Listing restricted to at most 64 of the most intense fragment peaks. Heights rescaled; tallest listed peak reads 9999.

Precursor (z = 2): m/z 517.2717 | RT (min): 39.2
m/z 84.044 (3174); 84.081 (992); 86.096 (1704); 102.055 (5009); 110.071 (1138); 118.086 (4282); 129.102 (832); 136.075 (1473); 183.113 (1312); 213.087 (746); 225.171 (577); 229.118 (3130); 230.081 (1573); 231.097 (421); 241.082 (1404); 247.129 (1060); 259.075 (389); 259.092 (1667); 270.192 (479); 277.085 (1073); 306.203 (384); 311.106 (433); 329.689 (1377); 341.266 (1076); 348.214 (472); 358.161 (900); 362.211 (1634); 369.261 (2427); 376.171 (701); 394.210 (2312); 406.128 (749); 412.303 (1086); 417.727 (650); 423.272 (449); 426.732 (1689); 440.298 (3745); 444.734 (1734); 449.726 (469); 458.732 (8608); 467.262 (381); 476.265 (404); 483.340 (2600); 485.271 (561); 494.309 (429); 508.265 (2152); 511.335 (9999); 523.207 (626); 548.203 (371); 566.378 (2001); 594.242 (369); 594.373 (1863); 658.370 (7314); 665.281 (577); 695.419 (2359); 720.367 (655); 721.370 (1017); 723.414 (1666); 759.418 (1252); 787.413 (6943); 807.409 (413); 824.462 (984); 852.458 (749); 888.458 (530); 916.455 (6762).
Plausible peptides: {"RLVAAM[Oxidation]EEV": "near certain"}
Mods: oxidation on M6; Formula: C43H76N12O15S; Matched intensity: 79%; Bonds covered: 7 of 8; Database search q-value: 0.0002; Protein: Deubiquitinating protein VCPIP1 (VCPIP1, Q96JH7)
Annotation:
* 118.086 = y1
* 247.129 = y2
* 376.171 = y3
* 523.207 = y4
* 594.242 = y5
* 665.281 = y6
* 270.192 = b2
* 369.261 = b3
* 440.298 = b4
* 511.335 = b5
* 658.370 = b6
* 329.689 = b6++
* 787.413 = b7
* 394.210 = b7++
* 916.455 = b8
* 458.732 = b8++
* 229.118 = y2-H2O
* 358.161 = y3-H2O
* 423.272 = b4-NH3
* 494.309 = b5-NH3
* 594.373 = b6-CH4SO
* 723.414 = b7-CH4SO
* 852.458 = b8-CH4SO
* 449.726 = b8-H2O++
* 341.266 = a3
* 412.303 = a4
* 483.340 = a5
* 759.418 = a7
* 888.458 = a8
* 485.271 = prec-CH4SO++
* 508.265 = prec-H2O++
* 231.097 = internal EE-CO
* 241.082 = internal EE-H2O
* 259.075 = internal M[Oxidation]E-H2O
* 259.092 = internal EE
* 277.085 = internal M[Oxidation]E
* 406.128 = internal M[Oxidation]EE
* 84.044 = immonium E-H2O
* 86.096 = immonium L/I
* 102.055 = immonium E

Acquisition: Sample: Homo sapiens. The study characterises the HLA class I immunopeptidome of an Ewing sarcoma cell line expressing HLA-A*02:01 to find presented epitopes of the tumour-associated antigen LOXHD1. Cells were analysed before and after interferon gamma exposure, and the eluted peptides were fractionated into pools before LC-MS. Conditions of this sample: run type: fraction series; strain: SK-N-MC expressing HLA-A*02:01; material: cells; health: Ewing sarcoma; treatment: interferon gamma; dose: 100 IU/mL; time: 24 h; extract: HLA class I peptides (bb7.2 immunoprecipitation); fraction: 9. The peptides were analyzed without enzymatic digestion. MS/MS on Orbitrap Fusion, fragmentation by HCD.